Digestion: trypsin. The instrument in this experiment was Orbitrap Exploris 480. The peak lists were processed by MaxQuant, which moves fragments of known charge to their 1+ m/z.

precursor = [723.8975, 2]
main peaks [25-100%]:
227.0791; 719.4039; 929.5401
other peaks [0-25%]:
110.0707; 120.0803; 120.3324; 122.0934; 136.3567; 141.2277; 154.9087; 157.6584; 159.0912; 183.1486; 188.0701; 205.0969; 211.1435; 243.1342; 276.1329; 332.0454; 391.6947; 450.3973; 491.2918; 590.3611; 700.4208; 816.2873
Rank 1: [TMTpro]-WVEPIIEAW
Estimated confidence: secure, 99%
Mods: a TMTpro tag on the N-terminus
Molecular formula: C65[13C]7H104N12[15N]2O17
Monoisotopic mass: 1445.7879 Da
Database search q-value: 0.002
Cleavage: one end was not made by the enzyme
Peak labels: 205.10 is y1, 276.13 is y2, 491.29 is b1, 590.36 is b2, 719.40 is b3, 929.54 is b5, 183.15 is internal PI-CO, 211.14 is internal PI, 243.13 is internal IE, 159.09 is Imm-W